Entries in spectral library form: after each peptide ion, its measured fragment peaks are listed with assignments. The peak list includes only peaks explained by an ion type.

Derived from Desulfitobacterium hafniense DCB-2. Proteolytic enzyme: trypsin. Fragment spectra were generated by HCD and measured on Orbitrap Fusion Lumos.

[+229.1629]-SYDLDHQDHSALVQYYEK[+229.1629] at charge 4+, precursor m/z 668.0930
101.072	9	Q immonium
110.072	29	H immonium
136.077	100	Y immonium
225.100	9	int. HS
228.136	4	int. VQ
230.172	35	cleaved tag
253.095	7	int. DH
296.137	5	int. HSA
317.205	5	b1
376.279	59	y1
381.155	6	int. DHQ
447.544	15	b9^3
476.555	17	b10^3
480.270	5	b2
480.739	9	b6^2
487.312	13	y2-H2O
500.235	9	b11^3
505.323	81	y2
544.769	10	b7^2
593.277	6	b8-H2O^2
595.298	51	b3
602.283	53	b8^2
661.808	7	b9-H2O^2
670.812	37	b9^2
705.323	47	b10-H2O^2
708.383	8	b4
714.329	37	b10^2
740.842	45	b11-H2O^2
749.848	48	b11^2
797.385	6	b12-H2O^2
806.391	28	b12^2
823.411	74	b5
831.452	41	y4
855.925	6	b13^2
932.475	4	a6
942.484	13	y5-NH3
959.511	7	y5
960.470	15	b6
1088.530	12	b7
1203.557	24	b8
Confidence: 0.99

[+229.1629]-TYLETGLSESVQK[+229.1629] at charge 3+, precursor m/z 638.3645
102.056	12	E immonium
136.077	11	Y immonium
159.077	6	int. TG
189.088	9	int. SE-CO
199.073	11	int. SE-H2O
217.083	14	int. SE
230.172	59	cleaved tag
244.160	6	y2-NH3^2
286.105	17	int. SES-H2O
304.116	7	int. SES
331.220	16	b1
376.279	84	y1
486.328	6	y2-H2O
487.312	22	y2-NH3
494.285	36	b2
504.338	97	y2
579.374	8	a3
603.408	27	y3
607.370	39	b3
690.440	31	y4
708.417	9	a4
736.413	51	b4
819.483	8	y5
837.461	23	b5
866.487	5	a6
876.474	14	b6-H2O
894.484	100	b6
906.518	15	y6
979.574	10	a7
1007.567	19	b7
1076.587	7	b8-H2O
1077.597	10	b8-H2O 13C
1094.601	7	b8
1292.665	9	b10-H2O
1293.670	12	b10-H2O 13C
Confidence: 0.99

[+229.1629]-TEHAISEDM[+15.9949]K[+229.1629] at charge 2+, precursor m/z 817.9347
110.072	8	H immonium
230.172	100	cleaved tag
303.225	18	a1
331.220	27	b1
338.148	9	int. EHA
376.279	22	y1
432.269	26	a2
459.316	74	y2-CH4SO
460.264	71	b2
523.316	12	y2
569.329	44	a3
574.344	22	y3-CH4SO
597.324	64	b3
640.367	18	a4
668.362	75	b4
703.387	13	y4-CH4SO
753.451	11	a5
781.446	32	b5
785.933	19	prec-CH4SO^2
790.420	42	y5-CH4SO
854.419	7	y5
868.479	12	b6
903.504	27	y6-CH4SO
904.508	31	y6-CH4SO 13C
974.541	28	y7-CH4SO
997.522	10	b7
1084.554	9	a8
1111.601	13	y8-CH4SO
1112.544	19	b8
Confidence: 0.99

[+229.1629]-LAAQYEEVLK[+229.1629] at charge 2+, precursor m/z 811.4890
136.077	3	Y immonium
200.105	3	int. AQ
230.172	100	cleaved tag
259.095	3	int. EE
265.120	2	int. YE-CO
271.142	4	int. AAQ
293.116	5	int. YE
315.262	29	a1
343.258	45	b1
376.279	40	y1
386.300	10	a2
404.149	3	int. YEE-H2O
414.295	47	b2
421.176	2	int. QYE
422.160	6	int. YEE
434.207	2	int. AAQY
457.338	7	a3
485.333	37	b3
489.365	30	y2
550.219	2	int. QYEE
585.398	12	a4
588.434	18	y3
613.393	45	b4
699.467	3	y4-H2O
717.478	15	y4
748.463	9	a5
776.458	18	b5
802.485	2	prec-H2O^2
802.978	3	prec-NH3^2
828.510	3	y5-H2O
846.521	14	y5
877.507	7	a6
905.502	28	b6
1006.550	11	a7
1009.586	18	y6
1017.520	2	b7-NH3
1034.545	45	b7
1105.619	5	a8
1119.635	2	y7-H2O
1120.621	5	y7-NH3
1133.615	20	b8
1137.646	6	y7
1208.684	9	y8
1246.700	7	b9
1279.721	11	y9
Confidence: 0.99